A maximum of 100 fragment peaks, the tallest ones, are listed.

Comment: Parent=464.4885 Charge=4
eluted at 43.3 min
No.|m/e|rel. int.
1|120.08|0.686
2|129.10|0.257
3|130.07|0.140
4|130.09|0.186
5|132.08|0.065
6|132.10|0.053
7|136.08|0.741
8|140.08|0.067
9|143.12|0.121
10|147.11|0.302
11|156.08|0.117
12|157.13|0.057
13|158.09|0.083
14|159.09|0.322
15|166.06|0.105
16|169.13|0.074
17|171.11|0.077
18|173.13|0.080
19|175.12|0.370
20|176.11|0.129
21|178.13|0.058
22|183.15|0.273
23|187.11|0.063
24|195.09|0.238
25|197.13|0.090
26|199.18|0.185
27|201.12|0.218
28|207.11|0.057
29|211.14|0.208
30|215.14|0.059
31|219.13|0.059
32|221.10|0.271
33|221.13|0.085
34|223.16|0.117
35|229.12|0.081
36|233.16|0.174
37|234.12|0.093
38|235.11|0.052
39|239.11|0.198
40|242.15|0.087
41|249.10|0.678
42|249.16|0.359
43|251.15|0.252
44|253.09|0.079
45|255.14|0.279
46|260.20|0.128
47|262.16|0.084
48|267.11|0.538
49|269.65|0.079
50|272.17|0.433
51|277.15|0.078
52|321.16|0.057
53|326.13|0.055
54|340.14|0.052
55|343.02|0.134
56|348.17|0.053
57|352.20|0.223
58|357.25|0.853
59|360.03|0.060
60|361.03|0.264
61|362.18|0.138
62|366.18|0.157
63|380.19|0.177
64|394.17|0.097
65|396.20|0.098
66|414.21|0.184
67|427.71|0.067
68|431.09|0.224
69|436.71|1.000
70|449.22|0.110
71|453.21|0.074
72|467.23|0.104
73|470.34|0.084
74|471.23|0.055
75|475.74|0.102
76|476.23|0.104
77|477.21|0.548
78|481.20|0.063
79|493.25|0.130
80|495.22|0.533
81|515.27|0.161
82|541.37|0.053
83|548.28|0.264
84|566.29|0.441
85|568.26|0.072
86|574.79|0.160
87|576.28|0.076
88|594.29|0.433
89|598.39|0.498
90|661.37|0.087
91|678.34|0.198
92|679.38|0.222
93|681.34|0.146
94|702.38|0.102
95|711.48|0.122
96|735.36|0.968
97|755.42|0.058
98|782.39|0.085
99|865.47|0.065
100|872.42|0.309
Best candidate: EHIDVIYLHGYGWPR
ID confidence: 0.99
Close rivals: -
Modified residues: none; Chemical formula: C88H123N23O22; Error: +1.9 ppm; Explained intensity: 55%; Cleavages seen: 12 of 14; Source protein: Peroxisomal bifunctional enzyme (Ehhadh, Q9DBM2); Species: Mus musculus; Cleavage: one end was not made by the enzyme; Stretches of unproven order: E1-H2, G12-W13
Annotation: 136.08 immonium Y; 158.09 y1-NH3; 159.09 immonium W; 175.12 y1; 195.09 int HG; 201.12 int ID-CO; 223.16 int HI-CO; 229.12 int ID; 239.11 a2; 249.10 b2-H2O; 249.16 int IY-CO; 251.15 int HI; 255.14 y2-NH3; 267.11 b2; 272.17 y2; 277.15 int IY; 352.20 a3; 362.18 b3-H2O; 366.18 int HID; 380.19 b3; 414.21 int YLH; 436.71 y7²⁺; 467.23 a4; 471.23 int YLHG; 477.21 b4-H2O; 493.25 y8²⁺; 495.22 b4; 515.27 y4; 566.29 a5; 574.79 y9²⁺; 576.28 b5-H2O; 594.29 b5; 678.34 y5; 735.36 y6; 872.42 y7

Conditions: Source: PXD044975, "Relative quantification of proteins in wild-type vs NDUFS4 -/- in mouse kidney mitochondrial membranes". Source organism: Mus musculus. The study examines how loss of complex I subunit NDUFS4, in a mouse model of Leigh syndrome, affects complex I structure, assembly and function. This dataset gives label-free relative quantification of proteins in kidney mitochondrial membranes from wild-type and ndufs4 knockout littermates, with repeated injections of one sample per genotype. Experimental condition: material: kidney mitochondrial membranes; genotype: wild type; health: healthy; time: age 4-5 weeks. The digesting enzyme was trypsin. How were the spectra acquired? On Q Exactive HF, using HCD.